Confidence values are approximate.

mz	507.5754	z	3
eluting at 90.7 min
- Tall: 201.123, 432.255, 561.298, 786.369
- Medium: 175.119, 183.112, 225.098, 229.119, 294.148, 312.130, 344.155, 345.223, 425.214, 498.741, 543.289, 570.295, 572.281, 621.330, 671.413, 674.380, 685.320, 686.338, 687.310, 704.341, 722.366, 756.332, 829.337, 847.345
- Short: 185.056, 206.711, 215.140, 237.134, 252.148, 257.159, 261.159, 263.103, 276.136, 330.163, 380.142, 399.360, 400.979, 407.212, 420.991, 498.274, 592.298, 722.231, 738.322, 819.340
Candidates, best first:
* SHSIFDC[Carbamidomethyl]LESAVR (confident, 99%)
Bonds covered: 10 of 12; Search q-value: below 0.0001; Observed mass: 1519.704 Da; Stretches of unproven order: S1-H2, A11-V12
Labelled peaks: y1+ (175.119) | y3+ (345.223) | y4+ (432.255) | y5+ (561.298) | y6+ (674.380) | b2+ (225.098) | b3+ (312.130) | b4+ (425.214) | b5+ (572.281) | b6+ (687.310) | b6++ (344.155) | b7+ (847.345) | y2-NH3+ (257.159) | y5-H2O+ (543.289) | a7+ (819.340) | int. SI-H2O (183.112) | int. SI (201.123) | int. IF (261.159) | int. FD (263.103) | int. LES (330.163)

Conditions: The analysed material came from Cricetulus griseus. The study asks how lowering culture temperature changes the proteome of a monoclonal antibody-producing CHO-K1 cell line. Shake-flask cultures were grown at 37 °C, and after 48 h some flasks were shifted to 31 °C while the others stayed at 37 °C. Cells were sampled for label-free LC-MS/MS proteomics. Conditions of this sample: strain: CHO-K1 (monoclonal antibody producing); material: cells; medium: SFM-II; treatment: 37 °C (no shift). For digestion, trypsin was used. The instrument in this experiment was Orbitrap Eclipse; ions were fragmented by HCD.